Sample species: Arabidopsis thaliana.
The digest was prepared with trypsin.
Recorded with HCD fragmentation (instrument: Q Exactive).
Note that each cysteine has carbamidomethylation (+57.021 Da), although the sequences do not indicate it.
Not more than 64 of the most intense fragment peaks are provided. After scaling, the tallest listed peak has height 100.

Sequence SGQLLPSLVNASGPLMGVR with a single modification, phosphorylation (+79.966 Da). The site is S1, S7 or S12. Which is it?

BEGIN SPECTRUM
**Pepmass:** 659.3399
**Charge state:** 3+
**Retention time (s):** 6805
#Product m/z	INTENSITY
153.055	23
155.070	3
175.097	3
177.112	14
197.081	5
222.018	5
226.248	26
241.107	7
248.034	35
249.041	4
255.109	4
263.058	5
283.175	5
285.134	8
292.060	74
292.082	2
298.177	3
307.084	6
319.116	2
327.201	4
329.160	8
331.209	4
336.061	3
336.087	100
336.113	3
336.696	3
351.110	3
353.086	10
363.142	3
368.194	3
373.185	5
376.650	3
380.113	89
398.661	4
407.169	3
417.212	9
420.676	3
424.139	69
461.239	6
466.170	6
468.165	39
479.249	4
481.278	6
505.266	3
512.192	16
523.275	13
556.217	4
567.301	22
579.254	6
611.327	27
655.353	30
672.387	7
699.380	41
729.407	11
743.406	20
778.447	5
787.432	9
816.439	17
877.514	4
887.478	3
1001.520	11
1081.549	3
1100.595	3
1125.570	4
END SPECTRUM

Localization to S1 is in line with b3 at 353.086, b4 at 466.170 and y14²⁺ at 699.380; localization to S7 is not. The observation of y14²⁺ at 699.380, y8 at 816.439 and y10 at 1001.520 is consistent with S1 and inconsistent with S12. The site is S1: S[Phospho]GQLLPSLVNASGPLMGVR.

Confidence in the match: secure, 99%
Annotated peaks: [(255.109, "b3-H3PO4"), (298.177, "int. LPS"), (327.201, "int. LVN"), (331.209, "y3"), (336.061, "b3-NH3"), (336.696, "y6²⁺"), (353.086, "b3"), (368.194, "b4-H3PO4"), (466.170, "b4"), (481.278, "b5-H3PO4"), (579.254, "b5"), (655.353, "y6-NH3"), (672.387, "y6"), (699.380, "y14²⁺"), (729.407, "y7"), (778.447, "b8-H3PO4"), (816.439, "y8"), (877.514, "b9-H3PO4"), (887.478, "y9"), (1001.520, "y10"), (1100.595, "y11")]